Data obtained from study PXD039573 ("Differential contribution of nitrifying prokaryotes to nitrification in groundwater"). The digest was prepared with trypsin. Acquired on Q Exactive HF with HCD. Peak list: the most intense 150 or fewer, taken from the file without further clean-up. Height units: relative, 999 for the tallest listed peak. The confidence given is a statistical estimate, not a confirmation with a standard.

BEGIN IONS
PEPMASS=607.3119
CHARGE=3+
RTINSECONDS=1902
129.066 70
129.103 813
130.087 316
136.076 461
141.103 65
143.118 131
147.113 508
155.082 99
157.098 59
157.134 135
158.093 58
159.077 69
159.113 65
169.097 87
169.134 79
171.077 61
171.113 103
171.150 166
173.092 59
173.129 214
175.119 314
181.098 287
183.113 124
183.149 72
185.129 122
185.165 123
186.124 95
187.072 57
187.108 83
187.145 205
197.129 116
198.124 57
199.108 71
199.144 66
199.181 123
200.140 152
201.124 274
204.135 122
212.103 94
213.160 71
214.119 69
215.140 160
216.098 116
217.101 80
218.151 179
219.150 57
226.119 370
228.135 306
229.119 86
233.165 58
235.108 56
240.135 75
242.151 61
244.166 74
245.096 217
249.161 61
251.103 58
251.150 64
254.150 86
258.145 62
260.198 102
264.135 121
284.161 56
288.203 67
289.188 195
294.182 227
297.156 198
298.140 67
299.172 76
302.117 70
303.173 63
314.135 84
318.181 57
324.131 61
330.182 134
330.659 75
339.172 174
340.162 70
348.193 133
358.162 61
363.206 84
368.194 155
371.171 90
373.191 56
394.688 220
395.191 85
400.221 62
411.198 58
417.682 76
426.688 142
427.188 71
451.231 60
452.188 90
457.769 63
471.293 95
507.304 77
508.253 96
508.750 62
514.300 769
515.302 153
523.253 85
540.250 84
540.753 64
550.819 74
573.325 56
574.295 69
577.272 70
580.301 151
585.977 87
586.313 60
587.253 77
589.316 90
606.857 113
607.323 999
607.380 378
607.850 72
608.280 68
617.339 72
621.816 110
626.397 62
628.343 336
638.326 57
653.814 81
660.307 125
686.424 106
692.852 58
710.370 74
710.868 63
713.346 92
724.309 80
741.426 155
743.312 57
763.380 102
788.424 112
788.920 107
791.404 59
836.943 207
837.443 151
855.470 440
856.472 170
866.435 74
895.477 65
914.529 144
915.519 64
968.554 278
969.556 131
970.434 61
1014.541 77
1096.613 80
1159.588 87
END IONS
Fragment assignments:
147.113	y1
218.151	y2
289.188	y3
514.300	y5
628.343	y6
741.426	y7
855.470	y8
968.554	y9
1096.613	y10
617.339	y11²⁺
710.370	y13²⁺
788.424	y15²⁺
836.943	y16²⁺
245.096	b2
302.117	b3
587.253	b6
724.309	b7
426.688	b8²⁺
540.250	b10²⁺
653.814	b12²⁺
129.103	y1-H2O
130.087	y1-NH3
200.140	y2-H2O
201.124	y2-NH3
400.221	y4-NH3
181.098	b2-CH4SO
523.253	b6-CH4SO
660.307	b7-CH4SO
417.682	b8-H2O²⁺
585.977	p-CH4SO³⁺
214.119	internal GVG
254.150	internal PGV
297.156	internal PQA
324.131	internal GEH
340.162	internal NPQ
368.194	internal PQAA
411.198	internal NPQA
452.188	internal GEHQ
508.253	internal EHQI
577.272	internal PGVGEH
427.188	b8²⁺ isotope
515.302	y5 isotope
540.753	b10²⁺ isotope
586.313	p-CH4SO³⁺ isotope
710.868	y13²⁺ isotope
788.920	y15²⁺ isotope
837.443	y16²⁺ isotope
856.472	y8 isotope
969.556	y9 isotope
Candidate sequences: {"M(+15.99)PGVGEHQININPQAAK": "98%"}
Modifications: oxidation on M1
Precursor mass error: +5.1 ppm